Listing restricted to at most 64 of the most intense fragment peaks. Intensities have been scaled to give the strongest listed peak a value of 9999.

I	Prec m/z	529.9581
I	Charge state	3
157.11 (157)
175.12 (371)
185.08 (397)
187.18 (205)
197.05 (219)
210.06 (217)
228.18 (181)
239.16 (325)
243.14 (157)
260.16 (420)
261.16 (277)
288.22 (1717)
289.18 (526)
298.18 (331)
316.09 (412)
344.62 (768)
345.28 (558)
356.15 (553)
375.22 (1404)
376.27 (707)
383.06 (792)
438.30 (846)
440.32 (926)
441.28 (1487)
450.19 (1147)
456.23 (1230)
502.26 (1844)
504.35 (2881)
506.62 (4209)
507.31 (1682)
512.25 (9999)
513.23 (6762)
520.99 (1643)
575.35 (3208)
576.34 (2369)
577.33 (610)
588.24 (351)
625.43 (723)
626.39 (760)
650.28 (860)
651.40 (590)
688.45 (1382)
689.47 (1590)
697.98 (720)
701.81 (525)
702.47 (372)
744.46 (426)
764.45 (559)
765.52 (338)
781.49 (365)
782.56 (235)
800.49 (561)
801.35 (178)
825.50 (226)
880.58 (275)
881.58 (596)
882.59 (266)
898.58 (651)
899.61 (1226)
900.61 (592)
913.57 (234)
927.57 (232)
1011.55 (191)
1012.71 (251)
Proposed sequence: VKFPRD[+57.0215]VLSQEGR (confidence 70%)
Precursor neutral mass: 1586.852 Da
Fragment annotation:
  175.12 y1
  228.18 b2
  345.28 y6 2+
  375.22 b3
  441.28 b7-H2O 2+
  450.19 b7 2+
  506.62 b8 2+
  689.47 y6
  800.49 b6
  801.35 b6 M+1
  881.58 b7-H2O
  899.61 b7
  900.61 b7 M+1
  1012.71 b8

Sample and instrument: The sample was prepared from Saccharomyces cerevisiae. Sample details: material: Snf2-GFP affinity purification; extract: GFP nanobody pull-down, in-gel trypsin digest. The proteins were cleaved with trypsin. MS/MS acquired on Orbitrap Fusion. Fragment m/z values are accurate only to about 0.5.